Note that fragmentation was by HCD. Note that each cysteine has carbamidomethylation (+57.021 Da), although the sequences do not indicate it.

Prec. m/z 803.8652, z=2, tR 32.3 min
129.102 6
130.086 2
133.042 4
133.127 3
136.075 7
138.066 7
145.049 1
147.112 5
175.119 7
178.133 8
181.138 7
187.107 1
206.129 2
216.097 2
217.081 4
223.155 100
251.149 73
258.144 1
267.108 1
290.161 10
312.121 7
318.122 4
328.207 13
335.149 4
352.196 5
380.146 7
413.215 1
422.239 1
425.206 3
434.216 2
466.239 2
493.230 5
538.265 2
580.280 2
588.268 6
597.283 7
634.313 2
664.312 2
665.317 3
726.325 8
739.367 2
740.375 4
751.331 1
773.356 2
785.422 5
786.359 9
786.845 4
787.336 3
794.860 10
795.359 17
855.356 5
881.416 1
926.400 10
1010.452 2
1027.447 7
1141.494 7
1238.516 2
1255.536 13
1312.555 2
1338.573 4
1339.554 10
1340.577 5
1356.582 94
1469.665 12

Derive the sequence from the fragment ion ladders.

In neutral form, the 2+ precursor at m/z 803.8652 has a mass of 1605.716 Da.

y series, C-terminal residue first, counted from water plus a proton (19.018):
y1 175.119: +156.101 = R
y2 335.149: +160.030 = C(+57.02)
y3 434.216: +99.067 = V
y4 597.283: +163.067 = Y
y5 726.325: +129.042 = E
y6 855.356: +129.031 = E
y7 926.400: +71.044 = A
y8 1027.447: +101.047 = T
y9 1141.494: +114.047 = N
y10 1255.536: +114.042 = N
y11 1356.582: +101.046 = T
y12 1469.665: +113.083 = L/I
Last y ion to whole peptide (MH+): 137.06 = H

b ladder as read from the N-terminus, with a proton (1.007) as the base:
b2 251.149: +250.142 = a gap that could be H + L/I
b3 352.196: +101.047 = T
b4 466.239: +114.043 = N
b5 580.280: +114.041 = N
b? 881.416: +301.136 = an unassigned stretch
b? 1010.452: +129.036 = E

For the matched peptide, HITNNTAEEYVCR, the calculated mass is 1605.721 Da. Caveat: nothing in these steps tells L from I.

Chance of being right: 99%
Annotated peaks: 133.042 = imm C(cam), 136.075 = imm Y, 175.119 = y1, 216.097 = internal TN, 223.155 = a2, 251.149 = b2, 318.122 = y2-NH3, 335.149 = y2, 352.196 = b3, 434.216 = y3, 466.239 = b4, 580.280 = b5, 597.283 = y4, 664.312 = b6-NH3, 726.325 = y5, 794.860 = parent-H2O²⁺, 795.359 = parent-NH3²⁺, 855.356 = y6, 881.416 = b8, 926.400 = y7, 1010.452 = b9, 1027.447 = y8, 1141.494 = y9, 1238.516 = y10-NH3, 1255.536 = y10, 1338.573 = y11-H2O, 1339.554 = y11-NH3, 1356.582 = y11, 1469.665 = y12